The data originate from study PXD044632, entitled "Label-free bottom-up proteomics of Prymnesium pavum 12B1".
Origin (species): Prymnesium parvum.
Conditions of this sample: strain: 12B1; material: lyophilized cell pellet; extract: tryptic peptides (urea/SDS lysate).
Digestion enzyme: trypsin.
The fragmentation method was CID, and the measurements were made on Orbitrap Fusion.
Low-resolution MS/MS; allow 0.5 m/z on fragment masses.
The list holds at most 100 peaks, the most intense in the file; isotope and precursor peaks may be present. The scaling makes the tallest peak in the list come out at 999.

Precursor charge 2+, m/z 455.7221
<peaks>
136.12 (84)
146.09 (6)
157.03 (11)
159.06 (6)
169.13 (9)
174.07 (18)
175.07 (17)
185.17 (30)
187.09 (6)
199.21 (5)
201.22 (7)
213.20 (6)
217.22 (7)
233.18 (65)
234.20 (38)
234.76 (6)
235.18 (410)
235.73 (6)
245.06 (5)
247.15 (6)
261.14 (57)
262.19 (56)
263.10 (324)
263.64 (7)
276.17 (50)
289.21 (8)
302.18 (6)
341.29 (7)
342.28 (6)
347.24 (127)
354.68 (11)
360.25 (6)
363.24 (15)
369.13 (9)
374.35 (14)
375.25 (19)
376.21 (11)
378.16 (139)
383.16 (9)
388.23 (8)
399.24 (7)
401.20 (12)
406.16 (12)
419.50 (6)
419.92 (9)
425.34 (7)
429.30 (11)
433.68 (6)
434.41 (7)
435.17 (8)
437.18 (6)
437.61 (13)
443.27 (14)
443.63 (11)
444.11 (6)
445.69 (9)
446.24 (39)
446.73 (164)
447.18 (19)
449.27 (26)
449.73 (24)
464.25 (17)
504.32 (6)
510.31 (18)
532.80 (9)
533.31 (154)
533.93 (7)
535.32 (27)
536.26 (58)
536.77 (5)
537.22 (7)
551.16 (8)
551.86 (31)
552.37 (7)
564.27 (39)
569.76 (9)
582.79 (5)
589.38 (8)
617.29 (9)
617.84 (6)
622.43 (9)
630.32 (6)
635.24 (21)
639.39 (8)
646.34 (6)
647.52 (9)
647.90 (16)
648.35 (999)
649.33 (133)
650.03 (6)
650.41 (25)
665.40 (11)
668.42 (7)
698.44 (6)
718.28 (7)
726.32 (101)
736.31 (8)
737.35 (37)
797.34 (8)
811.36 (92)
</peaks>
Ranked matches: {"VYDWATR": "secure"}
PTMs: none
Calculated mass: 909.4345 Da
Error: -5.3 ppm
Intensity explained: 70%
Bonds covered: 5 of 6
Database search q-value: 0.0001
Source protein: Large ribosomal subunit protein uL15/eL18 domain-containing protein (AB1Y20_007127, A0AB34J2S0)
Organism: Prymnesium parvum
Measured neutral mass: 909.430 Da
Residues the ladder does not order: T6-R7
Peak annotations: 136.12 immonium Y, 235.18 a2, 263.10 b2, 276.17 y2, 347.24 y3, 378.16 b3, 446.73 precursor-H2O^2, 533.31 y4, 536.26 a4, 564.27 b4, 635.24 b5, 648.35 y5, 649.33 y5 iso1, 811.36 y6